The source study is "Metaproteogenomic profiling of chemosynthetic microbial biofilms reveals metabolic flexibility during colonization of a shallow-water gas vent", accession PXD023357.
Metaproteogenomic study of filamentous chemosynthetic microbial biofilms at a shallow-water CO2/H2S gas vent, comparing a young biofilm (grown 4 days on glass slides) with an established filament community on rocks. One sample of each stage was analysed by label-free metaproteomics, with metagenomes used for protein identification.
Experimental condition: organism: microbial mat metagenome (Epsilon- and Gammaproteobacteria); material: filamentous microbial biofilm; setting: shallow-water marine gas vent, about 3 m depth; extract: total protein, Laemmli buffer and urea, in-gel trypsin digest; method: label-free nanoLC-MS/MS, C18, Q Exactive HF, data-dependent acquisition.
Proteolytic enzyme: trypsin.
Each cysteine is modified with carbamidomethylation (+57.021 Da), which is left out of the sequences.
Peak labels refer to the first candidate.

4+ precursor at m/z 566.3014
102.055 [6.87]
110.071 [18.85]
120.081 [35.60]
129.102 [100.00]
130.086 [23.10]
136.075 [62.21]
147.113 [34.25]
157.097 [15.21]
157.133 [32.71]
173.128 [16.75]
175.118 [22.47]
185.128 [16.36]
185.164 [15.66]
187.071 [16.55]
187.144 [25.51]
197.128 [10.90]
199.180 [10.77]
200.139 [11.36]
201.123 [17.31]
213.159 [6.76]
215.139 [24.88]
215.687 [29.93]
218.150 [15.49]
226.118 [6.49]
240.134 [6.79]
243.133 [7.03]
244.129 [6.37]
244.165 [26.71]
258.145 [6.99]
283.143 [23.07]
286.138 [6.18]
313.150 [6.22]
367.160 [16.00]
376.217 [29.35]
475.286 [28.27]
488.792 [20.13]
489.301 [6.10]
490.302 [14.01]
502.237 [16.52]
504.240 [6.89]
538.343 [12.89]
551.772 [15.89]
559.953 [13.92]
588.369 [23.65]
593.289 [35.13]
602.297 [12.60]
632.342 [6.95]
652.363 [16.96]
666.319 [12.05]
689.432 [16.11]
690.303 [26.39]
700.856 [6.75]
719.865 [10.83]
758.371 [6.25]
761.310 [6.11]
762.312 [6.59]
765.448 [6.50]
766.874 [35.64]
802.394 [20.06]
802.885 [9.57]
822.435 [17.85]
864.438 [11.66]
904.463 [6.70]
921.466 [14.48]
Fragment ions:
102.055,a1
110.071,immonium H
129.102,y1-H2O
130.086,y1-NH3
147.113,y1
200.139,y2-H2O
201.123,y2-NH3
218.150,y2
240.134,internal VSA-H2O
258.145,internal VSA
376.217,y4
475.286,y5
502.237,b8++
551.772,b9++
588.369,y6
593.289,b10-H2O++
602.297,b10++
766.874,b13++
802.394,b14++
ID: ERLESHHNVTITDAALVSAAK
Match probability: 99%
Mods: none
Calculated monoisotopic mass: 2261.1764 Da
Precursor mass error: +0.0 ppm
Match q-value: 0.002
Stretches of unproven order: E1-N8, I11-D13, S18-A19